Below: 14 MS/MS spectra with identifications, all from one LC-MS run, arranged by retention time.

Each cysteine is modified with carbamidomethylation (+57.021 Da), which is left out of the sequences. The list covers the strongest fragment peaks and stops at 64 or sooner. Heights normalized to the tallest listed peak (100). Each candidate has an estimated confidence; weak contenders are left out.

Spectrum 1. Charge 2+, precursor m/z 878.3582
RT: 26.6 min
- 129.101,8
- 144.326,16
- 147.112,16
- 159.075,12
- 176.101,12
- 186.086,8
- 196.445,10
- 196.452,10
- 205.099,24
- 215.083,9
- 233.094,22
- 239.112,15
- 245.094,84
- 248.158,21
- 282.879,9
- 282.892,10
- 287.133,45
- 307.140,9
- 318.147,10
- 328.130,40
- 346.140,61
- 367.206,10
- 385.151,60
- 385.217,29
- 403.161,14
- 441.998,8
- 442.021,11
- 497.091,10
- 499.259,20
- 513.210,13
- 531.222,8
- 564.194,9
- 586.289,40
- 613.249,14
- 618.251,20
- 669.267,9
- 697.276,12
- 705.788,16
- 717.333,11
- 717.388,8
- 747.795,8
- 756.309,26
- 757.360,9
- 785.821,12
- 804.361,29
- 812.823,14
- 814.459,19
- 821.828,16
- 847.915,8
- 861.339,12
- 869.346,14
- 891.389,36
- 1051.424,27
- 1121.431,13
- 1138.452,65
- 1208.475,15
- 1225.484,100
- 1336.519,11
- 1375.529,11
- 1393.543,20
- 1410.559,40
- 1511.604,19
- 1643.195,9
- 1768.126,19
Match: [+42.0106]-AMTGQSSCSSMSNHTK
Match confidence: very high, 99%
Could also be: n/a
Calculated monoisotopic mass: 1754.7022 Da
Precursor error: -0.2 ppm
Backbone bonds with an ion: 15 of 15
Protein's organism: Sparus aurata
Assigned peaks:
- 147.112: y(1) +K
- 248.158: y(2) +T
- 385.217: y(3) +H
- 499.259: y(4) +N
- 586.289: y(5) +S
- 717.333: y(6) +M
- 804.361: y(7) +S
- 891.389: y(8) +S
- 1051.424: y(9) +C
- 1138.452: y(10) +S
- 1225.484: y(11) +S
- 613.249: y(11)(2+)
- 1410.559: y(13) +GQ
- 705.788: y(13)(2+)
- 1511.604: y(14) +T
- 756.309: y(14)(2+)
- 821.828: y(15)(2+) +M
- 245.094: b(2) +[+42.0106]-AM
- 346.140: b(3) +T
- 403.161: b(4) +G
- 531.222: b(5) +Q
- 618.251: b(6) +S
- 129.101: y(1)-18
- 367.206: y(3)-18
- 1121.431: y(10)-17
- 1336.519: y(12)-17
- 1393.543: y(13)-17
- 697.276: y(13)-17(2+)
- 747.795: y(14)-17(2+)
- 812.823: y(15)-18(2+)
- 328.130: b(3)-18
- 385.151: b(4)-18
- 513.210: b(5)-18
- 318.147: a(3)
- 869.346: p-18(2+)
- 159.075: internal TG
- 186.086: internal GQ
- 205.099: internal MT-28
- 215.083: internal MT-18
- 233.094: internal MT
- 239.112: internal HT
- 287.133: internal TGQ

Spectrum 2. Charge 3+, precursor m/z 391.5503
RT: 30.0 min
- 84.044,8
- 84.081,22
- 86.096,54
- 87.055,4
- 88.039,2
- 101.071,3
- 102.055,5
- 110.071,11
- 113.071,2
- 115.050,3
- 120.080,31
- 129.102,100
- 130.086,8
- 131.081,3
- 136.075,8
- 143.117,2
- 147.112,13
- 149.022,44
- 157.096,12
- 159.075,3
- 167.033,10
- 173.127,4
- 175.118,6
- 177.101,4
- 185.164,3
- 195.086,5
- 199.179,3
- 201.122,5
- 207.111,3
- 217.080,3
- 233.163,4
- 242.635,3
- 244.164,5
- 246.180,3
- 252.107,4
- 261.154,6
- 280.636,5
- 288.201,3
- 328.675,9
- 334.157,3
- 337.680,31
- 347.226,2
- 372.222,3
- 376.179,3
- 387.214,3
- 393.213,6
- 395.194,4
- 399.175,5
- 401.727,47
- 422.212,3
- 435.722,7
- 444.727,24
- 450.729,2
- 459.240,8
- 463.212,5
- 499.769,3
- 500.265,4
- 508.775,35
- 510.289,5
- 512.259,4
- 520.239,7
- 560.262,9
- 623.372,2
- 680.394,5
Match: GVVDIRDRDK
Match confidence: high, 90%
Could also be: n/a
Calculated monoisotopic mass: 1171.6309 Da
Precursor error: -1.6 ppm
Backbone bonds with an ion: 4 of 9
Protein's organism: Sparus aurata
Assigned peaks:
- 147.112: y(1) +K
- 401.727: y(6)(2+)
- 459.240: y(7)(2+) +D
- 508.775: y(8)(2+) +V
- 157.096: b(2) +GV
- 130.086: y(1)-17
- 393.213: y(6)-17(2+)
- 450.729: y(7)-17(2+)
- 499.769: y(8)-18(2+)
- 500.265: y(8)-17(2+)
- 129.102: a(2)
- 84.081: imm K-17
- 86.096: imm L/I
- 88.039: imm D

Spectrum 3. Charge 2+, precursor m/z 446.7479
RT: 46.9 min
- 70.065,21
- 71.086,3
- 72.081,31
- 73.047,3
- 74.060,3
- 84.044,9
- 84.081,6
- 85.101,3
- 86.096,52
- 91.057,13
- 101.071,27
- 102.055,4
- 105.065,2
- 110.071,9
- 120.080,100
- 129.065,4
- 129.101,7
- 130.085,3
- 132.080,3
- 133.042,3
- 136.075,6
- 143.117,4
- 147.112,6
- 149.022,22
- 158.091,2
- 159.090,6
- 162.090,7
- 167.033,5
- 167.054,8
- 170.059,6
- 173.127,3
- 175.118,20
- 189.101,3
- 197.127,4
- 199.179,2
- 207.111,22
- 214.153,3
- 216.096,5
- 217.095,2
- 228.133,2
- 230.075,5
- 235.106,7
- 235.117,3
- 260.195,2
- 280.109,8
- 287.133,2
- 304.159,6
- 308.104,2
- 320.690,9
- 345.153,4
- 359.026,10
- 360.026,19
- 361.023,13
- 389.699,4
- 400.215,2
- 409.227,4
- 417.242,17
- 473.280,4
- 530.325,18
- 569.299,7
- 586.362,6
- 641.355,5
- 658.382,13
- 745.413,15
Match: FSQILER
Match confidence: very high, 99%
Could also be: n/a
Calculated monoisotopic mass: 891.4814 Da
Precursor error: -0.2 ppm
Backbone bonds with an ion: 6 of 6
Protein's organism: Sparus aurata
Assigned peaks:
- 175.118: y(1) +R
- 304.159: y(2) +E
- 417.242: y(3) +L
- 530.325: y(4) +I
- 658.382: y(5) +Q
- 745.413: y(6) +S
- 235.106: b(2) +FS
- 158.091: y(1)-17
- 287.133: y(2)-17
- 400.215: y(3)-17
- 641.355: y(5)-17
- 320.690: y(5)-18(2+)
- 217.095: b(2)-18
- 345.153: b(3)-18
- 207.111: a(2)
- 216.096: internal SQ
- 84.044: imm E-18
- 86.096: imm L/I
- 101.071: imm Q
- 102.055: imm E
- 120.080: imm F

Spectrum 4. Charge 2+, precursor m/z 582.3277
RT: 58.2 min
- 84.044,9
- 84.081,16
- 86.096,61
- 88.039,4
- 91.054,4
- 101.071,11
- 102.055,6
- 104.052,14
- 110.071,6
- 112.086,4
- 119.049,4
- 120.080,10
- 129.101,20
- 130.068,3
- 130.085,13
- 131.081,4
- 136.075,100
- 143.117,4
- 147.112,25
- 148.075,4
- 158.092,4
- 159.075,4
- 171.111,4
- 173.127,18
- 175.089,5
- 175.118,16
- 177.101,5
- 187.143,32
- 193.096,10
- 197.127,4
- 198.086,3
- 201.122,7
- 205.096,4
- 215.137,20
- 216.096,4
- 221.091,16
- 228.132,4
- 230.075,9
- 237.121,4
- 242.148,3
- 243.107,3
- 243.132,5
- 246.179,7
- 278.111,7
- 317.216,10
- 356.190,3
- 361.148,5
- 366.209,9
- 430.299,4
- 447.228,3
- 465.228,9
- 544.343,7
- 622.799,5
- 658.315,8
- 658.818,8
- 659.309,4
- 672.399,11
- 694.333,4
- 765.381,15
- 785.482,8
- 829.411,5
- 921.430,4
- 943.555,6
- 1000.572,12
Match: YGGTLQNIAVK
Match confidence: high, 90%
Could also be: n/a
Calculated monoisotopic mass: 1162.6346 Da
Precursor error: +5.3 ppm
Backbone bonds with an ion: 10 of 10
Protein's organism: Sparus aurata
Assigned peaks:
- 147.112: y(1) +K
- 246.179: y(2) +V
- 317.216: y(3) +A
- 430.299: y(4) +I
- 544.343: y(5) +N
- 672.399: y(6) +Q
- 785.482: y(7) +L
- 943.555: y(9) +GT
- 1000.572: y(10) +G
- 221.091: b(2) +YG
- 278.111: b(3) +G
- 129.101: y(1)-18
- 130.085: y(1)-17
- 361.148: b(4)-18
- 829.411: b(8)-18
- 193.096: a(2)
- 131.081: internal GT-28
- 143.117: internal AV-28
- 159.075: internal GT
- 171.111: internal AV
- 187.143: internal TL-28
- 197.127: internal TL-18
- 198.086: internal GGT-18
- 215.137: internal TL
- 216.096: internal GGT
- 228.132: internal NI
- 242.148: internal LQ
- 243.107: internal QN
- 356.190: internal LQN
- 84.044: imm Q-17
- 84.081: imm K-17
- 86.096: imm L/I
- 101.071: imm Q
- 136.075: imm Y

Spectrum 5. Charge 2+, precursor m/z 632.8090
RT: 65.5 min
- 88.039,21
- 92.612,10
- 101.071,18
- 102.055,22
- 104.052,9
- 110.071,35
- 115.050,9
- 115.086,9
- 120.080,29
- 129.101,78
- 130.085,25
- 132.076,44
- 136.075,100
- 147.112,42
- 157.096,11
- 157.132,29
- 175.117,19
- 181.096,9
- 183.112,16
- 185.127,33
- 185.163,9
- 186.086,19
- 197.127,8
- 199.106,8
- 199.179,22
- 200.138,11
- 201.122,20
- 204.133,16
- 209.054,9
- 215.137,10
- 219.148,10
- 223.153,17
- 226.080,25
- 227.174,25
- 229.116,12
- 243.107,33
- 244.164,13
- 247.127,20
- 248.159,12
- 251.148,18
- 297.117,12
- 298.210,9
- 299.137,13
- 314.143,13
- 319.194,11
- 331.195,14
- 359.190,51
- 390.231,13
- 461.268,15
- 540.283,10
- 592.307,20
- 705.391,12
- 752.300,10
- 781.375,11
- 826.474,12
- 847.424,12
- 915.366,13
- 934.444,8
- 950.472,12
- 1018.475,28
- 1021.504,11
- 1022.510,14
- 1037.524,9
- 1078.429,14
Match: NQANMLMAAATK with an M+1 precursor
Match confidence: high, 90%
Could also be: n/a
Calculated monoisotopic mass: 1262.6111 Da
Backbone bonds with an ion: 9 of 11
Assigned peaks:
- 147.112: y(1) +K
- 248.159: y(2) +T
- 319.194: y(3) +A
- 390.231: y(4) +A
- 461.268: y(5) +A
- 592.307: y(6) +M
- 705.391: y(7) +L
- 950.472: y(9) +NM
- 1021.504: y(10) +A
- 243.107: b(2) +NQ
- 314.143: b(3) +A
- 129.101: y(1)-18
- 130.085: y(1)-17
- 226.080: b(2)-17
- 297.117: b(3)-17
- 101.071: imm Q
- 104.052: imm M
- 1022.510: y(10) M+1

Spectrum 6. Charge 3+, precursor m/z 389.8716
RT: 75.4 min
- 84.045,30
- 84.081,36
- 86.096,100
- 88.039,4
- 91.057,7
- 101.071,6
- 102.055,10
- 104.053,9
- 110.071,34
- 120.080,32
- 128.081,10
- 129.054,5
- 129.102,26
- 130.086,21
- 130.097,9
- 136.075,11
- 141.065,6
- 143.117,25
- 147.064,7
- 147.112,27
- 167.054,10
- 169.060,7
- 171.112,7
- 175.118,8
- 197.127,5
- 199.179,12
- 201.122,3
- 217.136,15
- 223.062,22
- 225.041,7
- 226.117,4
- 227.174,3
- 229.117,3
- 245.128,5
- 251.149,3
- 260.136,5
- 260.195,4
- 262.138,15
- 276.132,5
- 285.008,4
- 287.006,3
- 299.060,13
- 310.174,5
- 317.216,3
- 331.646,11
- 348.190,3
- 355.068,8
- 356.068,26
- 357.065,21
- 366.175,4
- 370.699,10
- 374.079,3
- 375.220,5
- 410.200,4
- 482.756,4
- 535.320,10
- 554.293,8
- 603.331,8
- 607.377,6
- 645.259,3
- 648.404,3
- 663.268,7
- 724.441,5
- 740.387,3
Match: QGELHDLLDK
Match confidence: very high, 99%
Could also be: n/a
Calculated monoisotopic mass: 1166.5932 Da
Precursor error: -0.2 ppm
Backbone bonds with an ion: 5 of 9
Protein's organism: Sparus aurata
Assigned peaks:
- 147.112: y(1) +K
- 262.138: y(2) +D
- 375.220: y(3) +L
- 603.331: y(5) +DL
- 740.387: y(6) +H
- 370.699: y(6)(2+)
- 129.102: y(1)-18
- 130.086: y(1)-17
- 482.756: y(8)-18(2+)
- 169.060: b(2)-17
- 410.200: b(4)-18
- 663.268: b(6)-17
- 331.646: b(6)-18(2+)
- 101.071: a(1)
- 366.175: internal LHD
- 84.045: imm E-18
- 84.081: imm K-17
- 86.096: imm L/I
- 88.039: imm D
- 102.055: imm E
- 110.071: imm H

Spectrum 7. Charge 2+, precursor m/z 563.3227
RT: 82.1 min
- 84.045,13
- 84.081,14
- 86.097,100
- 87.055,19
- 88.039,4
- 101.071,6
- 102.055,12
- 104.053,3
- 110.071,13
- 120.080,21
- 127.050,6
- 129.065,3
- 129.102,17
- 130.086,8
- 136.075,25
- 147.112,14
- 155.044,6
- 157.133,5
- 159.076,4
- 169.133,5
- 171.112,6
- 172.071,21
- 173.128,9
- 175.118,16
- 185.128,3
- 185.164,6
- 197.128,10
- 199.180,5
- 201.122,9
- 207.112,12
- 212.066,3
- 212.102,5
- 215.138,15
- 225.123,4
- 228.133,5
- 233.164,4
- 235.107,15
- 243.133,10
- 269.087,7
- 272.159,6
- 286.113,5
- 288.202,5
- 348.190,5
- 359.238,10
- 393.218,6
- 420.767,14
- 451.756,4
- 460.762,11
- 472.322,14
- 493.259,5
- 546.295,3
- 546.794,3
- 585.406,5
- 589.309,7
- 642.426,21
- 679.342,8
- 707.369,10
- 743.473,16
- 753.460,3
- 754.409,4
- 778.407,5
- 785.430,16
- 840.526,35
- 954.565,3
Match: GNNPTGLLALR
Match confidence: very high, 99%
Could also be: n/a
Calculated monoisotopic mass: 1124.6302 Da
Precursor error: +0.6 ppm
Backbone bonds with an ion: 9 of 10
Protein's organism: Sparus aurata
Assigned peaks:
- 175.118: y(1) +R
- 288.202: y(2) +L
- 359.238: y(3) +A
- 472.322: y(4) +L
- 585.406: y(5) +L
- 642.426: y(6) +G
- 743.473: y(7) +T
- 840.526: y(8) +P
- 420.767: y(8)(2+)
- 954.565: y(9) +N
- 172.071: b(2) +GN
- 286.113: b(3) +N
- 155.044: b(2)-17
- 269.087: b(3)-17
- 157.133: internal LA-28
- 159.076: internal TG
- 171.112: internal GL
- 185.128: internal LA
- 212.102: internal NP
- 272.159: internal TGL
- 86.097: imm L/I
- 87.055: imm N

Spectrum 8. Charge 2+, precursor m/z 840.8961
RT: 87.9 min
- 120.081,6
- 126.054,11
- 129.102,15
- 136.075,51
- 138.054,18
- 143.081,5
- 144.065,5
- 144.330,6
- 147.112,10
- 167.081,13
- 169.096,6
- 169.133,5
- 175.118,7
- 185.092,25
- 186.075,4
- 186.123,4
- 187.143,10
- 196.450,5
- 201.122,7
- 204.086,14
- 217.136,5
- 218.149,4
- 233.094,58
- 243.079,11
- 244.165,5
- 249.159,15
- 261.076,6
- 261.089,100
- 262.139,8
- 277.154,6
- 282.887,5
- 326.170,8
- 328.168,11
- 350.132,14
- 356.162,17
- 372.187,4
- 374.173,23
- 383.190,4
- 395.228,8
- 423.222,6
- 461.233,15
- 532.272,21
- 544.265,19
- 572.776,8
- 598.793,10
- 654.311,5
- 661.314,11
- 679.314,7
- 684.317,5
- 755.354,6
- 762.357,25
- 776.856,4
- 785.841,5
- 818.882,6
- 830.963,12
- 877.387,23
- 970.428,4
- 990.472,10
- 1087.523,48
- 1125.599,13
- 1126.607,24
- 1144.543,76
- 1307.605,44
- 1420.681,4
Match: EMIYGPLDTEAAQDK
Match confidence: very high, 99%
Could also be: n/a
Calculated monoisotopic mass: 1679.7713 Da
Precursor error: +3.8 ppm
Backbone bonds with an ion: 12 of 14
Protein's organism: Sparus aurata
Assigned peaks:
- 147.112: y(1) +K
- 262.139: y(2) +D
- 461.233: y(4) +AQ
- 532.272: y(5) +A
- 661.314: y(6) +E
- 762.357: y(7) +T
- 877.387: y(8) +D
- 990.472: y(9) +L
- 1087.523: y(10) +P
- 544.265: y(10)(2+)
- 1144.543: y(11) +G
- 572.776: y(11)(2+)
- 1307.605: y(12) +Y
- 654.311: y(12)(2+)
- 1420.681: y(13) +I
- 261.089: b(2) +EM
- 374.173: b(3) +I
- 129.102: y(1)-18
- 372.187: y(3)-18
- 243.079: b(2)-18
- 356.162: b(3)-18
- 233.094: a(2)
- 143.081: internal AA
- 249.159: internal IY-28
- 277.154: internal IY
- 326.170: internal PLD
- 383.190: internal GPLD
- 136.075: imm Y

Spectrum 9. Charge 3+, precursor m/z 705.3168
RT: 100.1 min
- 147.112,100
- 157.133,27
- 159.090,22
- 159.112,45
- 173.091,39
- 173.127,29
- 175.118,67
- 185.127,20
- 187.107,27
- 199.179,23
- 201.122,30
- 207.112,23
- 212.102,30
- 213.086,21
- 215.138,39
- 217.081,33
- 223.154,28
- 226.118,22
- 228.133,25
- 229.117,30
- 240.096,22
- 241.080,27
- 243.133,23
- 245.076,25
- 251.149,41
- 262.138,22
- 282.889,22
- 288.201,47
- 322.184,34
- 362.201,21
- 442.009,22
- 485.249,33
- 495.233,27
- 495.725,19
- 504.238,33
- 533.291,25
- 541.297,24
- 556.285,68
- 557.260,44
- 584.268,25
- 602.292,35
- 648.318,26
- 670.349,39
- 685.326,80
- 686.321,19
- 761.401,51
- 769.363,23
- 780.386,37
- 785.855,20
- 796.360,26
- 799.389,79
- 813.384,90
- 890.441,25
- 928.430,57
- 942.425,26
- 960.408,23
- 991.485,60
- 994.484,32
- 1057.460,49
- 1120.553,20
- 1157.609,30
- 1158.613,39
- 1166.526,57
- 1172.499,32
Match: GIRDDIEEEDEQEAYFR
Match confidence: very high, 99%
Could also be: n/a
Calculated monoisotopic mass: 2112.9236 Da
Precursor error: +2.3 ppm
Backbone bonds with an ion: 11 of 16
Protein's organism: Sparus aurata
Assigned peaks:
- 175.118: y(1) +R
- 322.184: y(2) +F
- 485.249: y(3) +Y
- 556.285: y(4) +A
- 685.326: y(5) +E
- 813.384: y(6) +Q
- 942.425: y(7) +E
- 557.260: b(5)
- 670.349: b(6) +I
- 799.389: b(7) +E
- 928.430: b(8) +E
- 1172.499: b(10) +ED
- 796.360: y(6)-17
- 1057.460: p(2+)

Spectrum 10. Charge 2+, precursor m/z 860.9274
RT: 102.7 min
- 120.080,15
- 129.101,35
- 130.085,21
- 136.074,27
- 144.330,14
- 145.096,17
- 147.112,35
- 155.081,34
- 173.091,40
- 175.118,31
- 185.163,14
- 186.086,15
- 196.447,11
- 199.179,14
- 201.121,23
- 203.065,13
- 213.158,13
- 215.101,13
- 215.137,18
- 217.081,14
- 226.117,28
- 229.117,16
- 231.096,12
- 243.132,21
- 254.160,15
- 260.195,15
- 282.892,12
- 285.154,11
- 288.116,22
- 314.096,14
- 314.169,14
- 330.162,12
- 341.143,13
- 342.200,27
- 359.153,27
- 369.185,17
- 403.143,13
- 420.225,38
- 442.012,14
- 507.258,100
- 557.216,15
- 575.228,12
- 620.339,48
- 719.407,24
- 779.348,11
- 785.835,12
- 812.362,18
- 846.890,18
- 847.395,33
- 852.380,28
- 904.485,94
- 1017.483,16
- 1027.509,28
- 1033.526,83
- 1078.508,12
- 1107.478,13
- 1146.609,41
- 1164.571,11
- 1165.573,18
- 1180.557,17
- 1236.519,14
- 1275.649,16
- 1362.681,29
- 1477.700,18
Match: ATADSELEGQVISCLK
Match confidence: very high, 99%
Could also be: n/a
Calculated monoisotopic mass: 1719.8349 Da
Precursor error: +3.1 ppm
Backbone bonds with an ion: 13 of 15
Protein's organism: Sparus aurata
Assigned peaks:
- 147.112: y(1) +K
- 260.195: y(2) +L
- 420.225: y(3) +C
- 507.258: y(4) +S
- 620.339: y(5) +I
- 719.407: y(6) +V
- 904.485: y(8) +GQ
- 1033.526: y(9) +E
- 1146.609: y(10) +L
- 1275.649: y(11) +E
- 1362.681: y(12) +S
- 1477.700: y(13) +D
- 173.091: b(2) +AT
- 359.153: b(4) +AD
- 575.228: b(6) +SE
- 129.101: y(1)-18
- 130.085: y(1)-17
- 155.081: b(2)-18
- 226.117: b(3)-18
- 341.143: b(4)-18
- 557.216: b(6)-18
- 145.096: a(2)
- 185.163: internal VI-28
- 186.086: internal GQ
- 201.121: internal IS
- 203.065: internal DS
- 213.158: internal VI
- 215.137: internal EL-28
- 217.081: internal SE
- 243.132: internal EL
- 285.154: internal GQV
- 288.116: internal TAD
- 330.162: internal SEL
- 403.143: internal ADSE

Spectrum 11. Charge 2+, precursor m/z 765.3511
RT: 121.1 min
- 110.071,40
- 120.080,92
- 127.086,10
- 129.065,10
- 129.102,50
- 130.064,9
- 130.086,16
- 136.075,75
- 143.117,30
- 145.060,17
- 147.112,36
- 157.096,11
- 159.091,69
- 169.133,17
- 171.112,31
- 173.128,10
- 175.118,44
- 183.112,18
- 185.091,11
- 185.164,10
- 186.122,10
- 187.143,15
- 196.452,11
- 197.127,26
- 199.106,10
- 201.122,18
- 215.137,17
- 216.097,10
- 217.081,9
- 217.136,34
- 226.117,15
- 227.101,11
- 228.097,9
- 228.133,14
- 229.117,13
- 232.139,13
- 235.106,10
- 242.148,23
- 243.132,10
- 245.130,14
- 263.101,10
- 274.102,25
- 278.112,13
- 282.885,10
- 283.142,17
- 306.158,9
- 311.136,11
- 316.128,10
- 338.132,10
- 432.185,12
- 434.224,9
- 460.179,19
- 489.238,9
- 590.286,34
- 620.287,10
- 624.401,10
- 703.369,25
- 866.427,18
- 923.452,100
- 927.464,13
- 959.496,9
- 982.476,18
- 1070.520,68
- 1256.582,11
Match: SGEWFGYLTQEGR
Match confidence: very high, 99%
Could also be: n/a
Calculated monoisotopic mass: 1528.6947 Da
Precursor error: -4.6 ppm
Backbone bonds with an ion: 10 of 12
Protein's organism: Sparus aurata
Assigned peaks:
- 175.118: y(1) +R
- 232.139: y(2) +G
- 489.238: y(4) +QE
- 590.286: y(5) +T
- 703.369: y(6) +L
- 866.427: y(7) +Y
- 923.452: y(8) +G
- 1070.520: y(9) +F
- 145.060: b(2) +SG
- 274.102: b(3) +E
- 460.179: b(4) +W
- 620.287: y(10)-17(2+)
- 432.185: a(4)
- 187.143: internal LT-28
- 197.127: internal LT-18
- 215.137: internal LT
- 316.128: internal EW
- 120.080: imm F
- 136.075: imm Y
- 159.091: imm W

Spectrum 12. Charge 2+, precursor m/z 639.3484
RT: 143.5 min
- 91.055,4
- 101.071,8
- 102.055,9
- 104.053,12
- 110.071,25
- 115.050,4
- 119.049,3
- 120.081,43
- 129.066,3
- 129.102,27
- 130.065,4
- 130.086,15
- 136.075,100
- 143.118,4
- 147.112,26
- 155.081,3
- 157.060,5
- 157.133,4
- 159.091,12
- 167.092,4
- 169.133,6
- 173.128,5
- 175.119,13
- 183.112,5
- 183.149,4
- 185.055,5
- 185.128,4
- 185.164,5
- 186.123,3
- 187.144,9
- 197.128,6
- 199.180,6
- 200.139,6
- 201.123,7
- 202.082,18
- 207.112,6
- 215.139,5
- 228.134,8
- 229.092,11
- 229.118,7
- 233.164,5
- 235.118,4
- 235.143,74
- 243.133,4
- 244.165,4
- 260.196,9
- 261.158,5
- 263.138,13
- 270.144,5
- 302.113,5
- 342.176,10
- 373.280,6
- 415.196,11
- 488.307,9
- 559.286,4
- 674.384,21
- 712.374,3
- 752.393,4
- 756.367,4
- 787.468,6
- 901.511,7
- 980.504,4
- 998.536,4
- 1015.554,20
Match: YVNNIWDLLK
Match confidence: very high, 99%
Could also be: n/a
Calculated monoisotopic mass: 1276.6816 Da
Precursor error: +0.5 ppm
Backbone bonds with an ion: 8 of 9
Protein's organism: Sparus aurata
Assigned peaks:
- 147.112: y(1) +K
- 260.196: y(2) +L
- 373.280: y(3) +L
- 488.307: y(4) +D
- 674.384: y(5) +W
- 787.468: y(6) +I
- 901.511: y(7) +N
- 1015.554: y(8) +N
- 263.138: b(2) +YV
- 129.102: y(1)-18
- 130.086: y(1)-17
- 998.536: y(8)-17
- 235.143: a(2)
- 200.139: internal NI-28
- 201.123: internal DL-28
- 228.134: internal NI
- 229.092: internal NN
- 229.118: internal DL
- 302.113: internal WD
- 342.176: internal NNI
- 415.196: internal IWD
- 136.075: imm Y
- 159.091: imm W

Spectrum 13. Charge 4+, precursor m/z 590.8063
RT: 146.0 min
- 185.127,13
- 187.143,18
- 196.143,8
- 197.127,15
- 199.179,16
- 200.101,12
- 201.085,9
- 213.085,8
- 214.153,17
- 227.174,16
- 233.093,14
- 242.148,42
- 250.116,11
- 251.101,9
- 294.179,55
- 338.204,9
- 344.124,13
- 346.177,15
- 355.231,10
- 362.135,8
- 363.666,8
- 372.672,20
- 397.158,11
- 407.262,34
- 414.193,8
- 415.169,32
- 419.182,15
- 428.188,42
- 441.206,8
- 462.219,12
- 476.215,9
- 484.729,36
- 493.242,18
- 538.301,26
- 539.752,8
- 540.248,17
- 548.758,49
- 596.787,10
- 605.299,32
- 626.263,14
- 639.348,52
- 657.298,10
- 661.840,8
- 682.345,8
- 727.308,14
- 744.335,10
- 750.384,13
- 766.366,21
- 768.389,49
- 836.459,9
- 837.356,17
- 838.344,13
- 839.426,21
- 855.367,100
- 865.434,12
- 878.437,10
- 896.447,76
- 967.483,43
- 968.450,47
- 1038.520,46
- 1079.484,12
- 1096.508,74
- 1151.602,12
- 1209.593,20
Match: NYHPNTQIQILAAGAETMLFK
Match confidence: very high, 99%
Could also be: n/a
Calculated monoisotopic mass: 2359.1995 Da
Precursor error: -1.4 ppm
Backbone bonds with an ion: 16 of 20
Protein's organism: Sparus aurata
Assigned peaks:
- 294.179: y(2) +FK
- 407.262: y(3) +L
- 538.301: y(4) +M
- 639.348: y(5) +T
- 768.389: y(6) +E
- 839.426: y(7) +A
- 896.447: y(8) +G
- 967.483: y(9) +A
- 1038.520: y(10) +A
- 1151.602: y(11) +L
- 415.169: b(3) +NYH
- 626.263: b(5) +PN
- 727.308: b(6) +T
- 855.367: b(7) +Q
- 428.188: b(7)(2+)
- 968.450: b(8) +I
- 484.729: b(8)(2+)
- 1096.508: b(9) +Q
- 548.758: b(9)(2+)
- 1209.593: b(10) +I
- 605.299: b(10)(2+)
- 661.840: b(11)(2+) +L
- 750.384: y(6)-18
- 878.437: y(8)-18
- 397.158: b(3)-18
- 837.356: b(7)-18
- 838.344: b(7)-17
- 419.182: b(7)-18(2+)
- 476.215: b(8)-17(2+)
- 1079.484: b(9)-17
- 539.752: b(9)-18(2+)
- 540.248: b(9)-17(2+)
- 596.787: b(10)-17(2+)
- 250.116: a(2)
- 185.127: internal LA
- 199.179: internal IL-28
- 200.101: internal AAG
- 201.085: internal AE
- 214.153: internal QI-28
- 227.174: internal IL
- 233.093: internal TM
- 242.148: internal QI
- 344.124: internal ETM-18
- 346.177: internal TML
- 355.231: internal IQI
- 362.135: internal ETM
- 441.206: internal PNTQ
- 493.242: internal TMLF
- 682.345: internal PNTQIQ

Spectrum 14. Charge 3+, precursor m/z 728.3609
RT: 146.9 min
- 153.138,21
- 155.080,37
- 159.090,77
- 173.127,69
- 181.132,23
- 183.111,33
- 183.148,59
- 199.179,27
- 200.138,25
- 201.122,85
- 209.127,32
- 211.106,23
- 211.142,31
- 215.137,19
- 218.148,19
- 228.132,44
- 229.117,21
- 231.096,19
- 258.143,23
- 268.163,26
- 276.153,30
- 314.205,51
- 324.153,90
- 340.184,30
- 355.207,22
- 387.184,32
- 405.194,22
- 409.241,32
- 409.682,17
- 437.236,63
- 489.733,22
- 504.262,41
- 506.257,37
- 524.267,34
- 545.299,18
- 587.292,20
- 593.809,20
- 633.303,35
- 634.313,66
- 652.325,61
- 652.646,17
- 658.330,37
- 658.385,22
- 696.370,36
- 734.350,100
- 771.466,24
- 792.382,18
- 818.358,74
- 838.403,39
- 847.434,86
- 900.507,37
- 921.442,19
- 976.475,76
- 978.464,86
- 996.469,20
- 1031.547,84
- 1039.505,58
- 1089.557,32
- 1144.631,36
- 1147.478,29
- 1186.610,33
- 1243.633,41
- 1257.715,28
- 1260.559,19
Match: LNPPGLMSILDDVCATMHAK
Match confidence: high, 90%
Could also be: n/a
Calculated monoisotopic mass: 2182.0585 Da
Precursor error: +1.1 ppm
Backbone bonds with an ion: 8 of 19
Protein's organism: Sparus aurata
Assigned peaks:
- 218.148: y(2) +AK
- 355.207: y(3) +H
- 587.292: y(5) +TM
- 658.330: y(6) +A
- 818.358: y(7) +C
- 409.682: y(7)(2+)
- 1147.478: y(10) +DDV
- 1260.559: y(11) +L
- 978.464: y(18)(2+)
- 652.646: y(18)(3+)
- 228.132: b(2) +LN
- 201.122: y(2)-17
- 211.106: b(2)-17
- 200.138: a(2)
- 268.163: internal PGL
- 314.205: internal SIL

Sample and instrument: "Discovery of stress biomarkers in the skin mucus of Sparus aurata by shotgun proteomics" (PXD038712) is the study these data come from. The sample was prepared from Sparus aurata. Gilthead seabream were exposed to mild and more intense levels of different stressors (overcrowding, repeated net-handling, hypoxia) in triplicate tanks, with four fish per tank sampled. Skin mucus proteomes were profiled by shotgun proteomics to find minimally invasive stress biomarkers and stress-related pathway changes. Digestion was done with trypsin. Data acquired on Q Exactive.